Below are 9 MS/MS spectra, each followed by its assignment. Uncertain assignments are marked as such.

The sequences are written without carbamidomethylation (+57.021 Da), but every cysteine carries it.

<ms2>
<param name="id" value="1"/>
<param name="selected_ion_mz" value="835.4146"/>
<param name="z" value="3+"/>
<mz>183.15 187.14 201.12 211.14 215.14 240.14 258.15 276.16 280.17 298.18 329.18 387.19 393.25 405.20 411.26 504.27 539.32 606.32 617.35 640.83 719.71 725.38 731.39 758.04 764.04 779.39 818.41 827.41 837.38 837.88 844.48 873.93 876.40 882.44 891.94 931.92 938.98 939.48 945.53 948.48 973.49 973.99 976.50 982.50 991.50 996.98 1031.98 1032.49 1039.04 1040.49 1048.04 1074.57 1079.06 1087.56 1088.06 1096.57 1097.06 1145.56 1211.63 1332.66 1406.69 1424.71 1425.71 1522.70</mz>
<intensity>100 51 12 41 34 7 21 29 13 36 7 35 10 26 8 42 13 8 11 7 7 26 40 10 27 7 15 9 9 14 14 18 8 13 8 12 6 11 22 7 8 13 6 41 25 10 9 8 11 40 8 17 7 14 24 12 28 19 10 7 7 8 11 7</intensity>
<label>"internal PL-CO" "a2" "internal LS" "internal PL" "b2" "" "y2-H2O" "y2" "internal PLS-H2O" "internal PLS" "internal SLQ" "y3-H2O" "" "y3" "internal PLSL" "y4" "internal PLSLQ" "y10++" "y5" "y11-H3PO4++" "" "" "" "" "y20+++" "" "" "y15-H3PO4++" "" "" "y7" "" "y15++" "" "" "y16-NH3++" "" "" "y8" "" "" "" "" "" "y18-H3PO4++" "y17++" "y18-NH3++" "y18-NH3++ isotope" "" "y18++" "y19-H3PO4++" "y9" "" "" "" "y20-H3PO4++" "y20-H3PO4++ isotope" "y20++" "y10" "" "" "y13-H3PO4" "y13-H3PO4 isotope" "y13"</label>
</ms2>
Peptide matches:
1. ITPLSLQTQGSS(+79.97)HETLNIVEEK (fair)
2. ITPLSLQTQGS(+79.97)SHETLNIVEEK (speculative)
Same sequence; the site is what is uncertain.

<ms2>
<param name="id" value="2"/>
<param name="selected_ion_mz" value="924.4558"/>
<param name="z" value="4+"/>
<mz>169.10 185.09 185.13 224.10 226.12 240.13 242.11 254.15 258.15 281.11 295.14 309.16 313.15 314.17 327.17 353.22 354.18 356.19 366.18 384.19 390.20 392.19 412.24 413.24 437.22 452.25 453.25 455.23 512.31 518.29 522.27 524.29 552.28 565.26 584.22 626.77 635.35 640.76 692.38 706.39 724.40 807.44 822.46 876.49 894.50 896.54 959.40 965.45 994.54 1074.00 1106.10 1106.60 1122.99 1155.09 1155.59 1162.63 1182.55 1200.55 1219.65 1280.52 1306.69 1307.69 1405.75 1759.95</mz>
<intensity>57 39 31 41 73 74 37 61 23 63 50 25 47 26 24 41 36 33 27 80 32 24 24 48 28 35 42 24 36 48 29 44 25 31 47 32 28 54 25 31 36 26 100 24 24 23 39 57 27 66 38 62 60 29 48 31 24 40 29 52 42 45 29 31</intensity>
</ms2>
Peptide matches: no peptide assigned

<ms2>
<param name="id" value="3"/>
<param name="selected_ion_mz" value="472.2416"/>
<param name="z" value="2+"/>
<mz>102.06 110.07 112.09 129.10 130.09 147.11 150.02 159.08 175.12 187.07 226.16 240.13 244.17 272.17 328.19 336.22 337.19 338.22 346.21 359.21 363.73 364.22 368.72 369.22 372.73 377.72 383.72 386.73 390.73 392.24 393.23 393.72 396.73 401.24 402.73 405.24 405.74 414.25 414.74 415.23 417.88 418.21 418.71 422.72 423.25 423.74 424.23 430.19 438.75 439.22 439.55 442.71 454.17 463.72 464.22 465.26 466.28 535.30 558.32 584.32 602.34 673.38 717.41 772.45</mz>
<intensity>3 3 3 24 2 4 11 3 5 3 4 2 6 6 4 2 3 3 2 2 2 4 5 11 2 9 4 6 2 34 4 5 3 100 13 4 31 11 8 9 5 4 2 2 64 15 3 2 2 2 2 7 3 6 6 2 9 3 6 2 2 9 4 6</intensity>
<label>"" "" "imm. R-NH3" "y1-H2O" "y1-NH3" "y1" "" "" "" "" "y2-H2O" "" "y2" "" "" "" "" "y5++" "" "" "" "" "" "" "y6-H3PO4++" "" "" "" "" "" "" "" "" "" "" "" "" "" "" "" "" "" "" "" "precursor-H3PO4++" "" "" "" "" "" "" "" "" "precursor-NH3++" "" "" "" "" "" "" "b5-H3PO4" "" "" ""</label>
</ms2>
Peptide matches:
1. TS(+79.97)FRKPK (good)
2. T(+79.97)SFRKPK (speculative)
Same sequence; the site is what is uncertain.

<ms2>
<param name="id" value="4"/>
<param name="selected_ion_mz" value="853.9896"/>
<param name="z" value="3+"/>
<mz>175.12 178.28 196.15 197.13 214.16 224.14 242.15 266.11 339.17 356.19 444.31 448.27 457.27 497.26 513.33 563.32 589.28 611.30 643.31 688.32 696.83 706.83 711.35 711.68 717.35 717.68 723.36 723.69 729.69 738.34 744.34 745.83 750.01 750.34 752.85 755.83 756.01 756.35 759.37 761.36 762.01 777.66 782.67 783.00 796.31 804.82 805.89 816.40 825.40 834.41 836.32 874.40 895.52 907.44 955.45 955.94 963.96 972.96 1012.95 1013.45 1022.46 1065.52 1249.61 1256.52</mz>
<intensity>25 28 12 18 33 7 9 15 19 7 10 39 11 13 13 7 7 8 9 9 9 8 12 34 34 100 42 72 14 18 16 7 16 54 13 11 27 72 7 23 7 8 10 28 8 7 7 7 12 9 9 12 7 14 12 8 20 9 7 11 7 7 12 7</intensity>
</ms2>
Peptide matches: not identified

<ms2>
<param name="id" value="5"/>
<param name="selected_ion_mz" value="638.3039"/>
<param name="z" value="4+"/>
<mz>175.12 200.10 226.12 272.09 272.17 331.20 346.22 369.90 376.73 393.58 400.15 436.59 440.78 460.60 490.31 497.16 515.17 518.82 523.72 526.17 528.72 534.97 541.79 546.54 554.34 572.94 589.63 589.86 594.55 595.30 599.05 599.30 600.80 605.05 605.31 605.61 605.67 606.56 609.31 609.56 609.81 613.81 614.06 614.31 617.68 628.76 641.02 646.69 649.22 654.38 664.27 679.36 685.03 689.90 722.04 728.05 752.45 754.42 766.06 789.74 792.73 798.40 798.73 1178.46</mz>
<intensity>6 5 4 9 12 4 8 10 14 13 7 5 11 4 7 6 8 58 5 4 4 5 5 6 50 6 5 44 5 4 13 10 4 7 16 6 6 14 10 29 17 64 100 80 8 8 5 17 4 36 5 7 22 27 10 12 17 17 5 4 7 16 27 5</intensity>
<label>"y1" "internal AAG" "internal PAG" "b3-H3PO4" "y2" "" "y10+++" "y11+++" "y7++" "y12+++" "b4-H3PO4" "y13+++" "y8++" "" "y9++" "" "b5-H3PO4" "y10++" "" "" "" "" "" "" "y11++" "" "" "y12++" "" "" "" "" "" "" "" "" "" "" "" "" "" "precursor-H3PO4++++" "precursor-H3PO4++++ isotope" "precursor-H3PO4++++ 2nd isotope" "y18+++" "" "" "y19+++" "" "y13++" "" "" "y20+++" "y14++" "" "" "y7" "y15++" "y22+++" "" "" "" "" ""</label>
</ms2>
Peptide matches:
1. SS(+79.97)DQDSTNKEAEAAGVKPAGVRPR (tentative)
2. S(+79.97)SDQDSTNKEAEAAGVKPAGVRPR (tentative)
3. SSDQDS(+79.97)TNKEAEAAGVKPAGVRPR (speculative)
4. SSDQDST(+79.97)NKEAEAAGVKPAGVRPR (speculative)
Same sequence; the site is what is uncertain.

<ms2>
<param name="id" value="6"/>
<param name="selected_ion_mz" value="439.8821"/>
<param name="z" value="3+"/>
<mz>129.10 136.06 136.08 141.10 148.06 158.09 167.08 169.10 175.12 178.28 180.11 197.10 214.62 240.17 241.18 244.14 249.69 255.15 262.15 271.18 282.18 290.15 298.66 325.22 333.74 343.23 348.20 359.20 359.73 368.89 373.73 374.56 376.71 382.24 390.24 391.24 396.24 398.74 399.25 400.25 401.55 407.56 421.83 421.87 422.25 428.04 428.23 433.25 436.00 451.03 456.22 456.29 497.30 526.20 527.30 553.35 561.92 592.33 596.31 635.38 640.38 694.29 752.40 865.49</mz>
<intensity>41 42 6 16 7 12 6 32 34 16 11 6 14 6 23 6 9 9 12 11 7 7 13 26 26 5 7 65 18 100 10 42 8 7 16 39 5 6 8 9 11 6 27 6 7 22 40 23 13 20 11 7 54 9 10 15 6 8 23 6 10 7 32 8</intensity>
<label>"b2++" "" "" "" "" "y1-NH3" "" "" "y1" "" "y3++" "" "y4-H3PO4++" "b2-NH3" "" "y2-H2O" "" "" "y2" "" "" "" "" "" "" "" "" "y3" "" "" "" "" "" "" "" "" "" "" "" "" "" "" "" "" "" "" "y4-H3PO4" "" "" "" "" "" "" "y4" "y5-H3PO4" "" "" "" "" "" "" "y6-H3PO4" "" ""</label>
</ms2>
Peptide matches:
1. KKLGVS(+79.97)VS(+79.97)PSR (firm)

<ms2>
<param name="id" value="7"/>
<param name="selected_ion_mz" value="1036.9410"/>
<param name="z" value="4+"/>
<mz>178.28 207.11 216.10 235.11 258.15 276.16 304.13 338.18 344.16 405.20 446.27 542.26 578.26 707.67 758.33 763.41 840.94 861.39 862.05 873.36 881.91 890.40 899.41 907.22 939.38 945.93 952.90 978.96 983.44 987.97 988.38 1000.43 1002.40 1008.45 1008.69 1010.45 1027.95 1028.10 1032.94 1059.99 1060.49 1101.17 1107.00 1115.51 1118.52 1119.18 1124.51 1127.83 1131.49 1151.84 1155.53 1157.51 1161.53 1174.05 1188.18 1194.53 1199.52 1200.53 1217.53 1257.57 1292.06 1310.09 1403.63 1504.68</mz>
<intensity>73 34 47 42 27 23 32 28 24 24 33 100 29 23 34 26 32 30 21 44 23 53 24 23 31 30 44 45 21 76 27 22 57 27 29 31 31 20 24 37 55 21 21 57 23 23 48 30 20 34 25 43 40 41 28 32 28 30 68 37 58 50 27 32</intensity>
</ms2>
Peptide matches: no peptide assigned

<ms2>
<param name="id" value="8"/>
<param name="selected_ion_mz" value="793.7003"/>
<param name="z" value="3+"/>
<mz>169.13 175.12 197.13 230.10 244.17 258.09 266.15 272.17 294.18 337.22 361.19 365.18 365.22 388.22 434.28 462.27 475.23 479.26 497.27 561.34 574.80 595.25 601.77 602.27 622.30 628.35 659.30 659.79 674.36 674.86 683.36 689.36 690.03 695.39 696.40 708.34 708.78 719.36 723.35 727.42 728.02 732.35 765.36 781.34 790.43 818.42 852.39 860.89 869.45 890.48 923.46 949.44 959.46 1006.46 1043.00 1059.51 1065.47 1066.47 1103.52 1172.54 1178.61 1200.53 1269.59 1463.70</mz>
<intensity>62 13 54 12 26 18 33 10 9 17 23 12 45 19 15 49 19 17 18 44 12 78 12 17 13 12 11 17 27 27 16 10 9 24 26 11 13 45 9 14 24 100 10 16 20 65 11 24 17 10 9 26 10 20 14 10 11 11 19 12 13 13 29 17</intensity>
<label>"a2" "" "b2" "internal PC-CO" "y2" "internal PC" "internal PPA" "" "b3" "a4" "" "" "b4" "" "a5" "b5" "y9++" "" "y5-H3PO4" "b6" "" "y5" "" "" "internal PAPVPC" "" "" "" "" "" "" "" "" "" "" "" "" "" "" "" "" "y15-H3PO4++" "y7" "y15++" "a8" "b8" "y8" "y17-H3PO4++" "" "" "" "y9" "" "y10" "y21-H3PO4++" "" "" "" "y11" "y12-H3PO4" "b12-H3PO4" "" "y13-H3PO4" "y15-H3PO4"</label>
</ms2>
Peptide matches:
1. VPPAPVPCPPPS(+79.97)PGPSAVPSS(+79.97)PK (good)
2. VPPAPVPCPPPS(+79.97)PGPSAVPS(+79.97)SPK (speculative)
Same sequence; the site is what is uncertain.

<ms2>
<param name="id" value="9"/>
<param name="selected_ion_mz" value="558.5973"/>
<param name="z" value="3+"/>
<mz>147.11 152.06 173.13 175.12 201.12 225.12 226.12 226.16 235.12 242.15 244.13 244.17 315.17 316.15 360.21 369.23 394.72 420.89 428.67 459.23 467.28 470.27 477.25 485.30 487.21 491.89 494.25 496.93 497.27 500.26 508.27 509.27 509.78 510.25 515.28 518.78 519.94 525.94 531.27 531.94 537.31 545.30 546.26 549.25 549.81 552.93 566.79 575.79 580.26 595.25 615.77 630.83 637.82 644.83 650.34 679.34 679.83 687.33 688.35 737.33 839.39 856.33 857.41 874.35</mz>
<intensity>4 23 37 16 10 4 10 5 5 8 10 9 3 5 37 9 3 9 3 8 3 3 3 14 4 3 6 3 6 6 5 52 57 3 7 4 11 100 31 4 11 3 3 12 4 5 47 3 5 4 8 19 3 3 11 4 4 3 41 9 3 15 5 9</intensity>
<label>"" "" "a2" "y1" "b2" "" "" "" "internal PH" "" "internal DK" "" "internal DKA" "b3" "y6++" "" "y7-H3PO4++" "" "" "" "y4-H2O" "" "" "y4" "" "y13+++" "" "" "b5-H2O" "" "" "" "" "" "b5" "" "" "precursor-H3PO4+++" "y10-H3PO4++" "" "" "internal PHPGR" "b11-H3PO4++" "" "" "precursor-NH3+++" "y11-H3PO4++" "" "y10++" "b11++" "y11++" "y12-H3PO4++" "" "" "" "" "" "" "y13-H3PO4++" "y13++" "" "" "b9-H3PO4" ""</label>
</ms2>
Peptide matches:
1. SLDKAGSES(+79.97)PHPGRR (firm)

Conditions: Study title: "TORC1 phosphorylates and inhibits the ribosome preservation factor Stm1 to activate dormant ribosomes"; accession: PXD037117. The study's record names Saccharomyces cerevisiae and Homo sapiens. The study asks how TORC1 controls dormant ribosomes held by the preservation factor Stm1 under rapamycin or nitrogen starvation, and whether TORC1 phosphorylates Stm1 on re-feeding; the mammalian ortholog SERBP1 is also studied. Acquisition instrument: Orbitrap Fusion Lumos.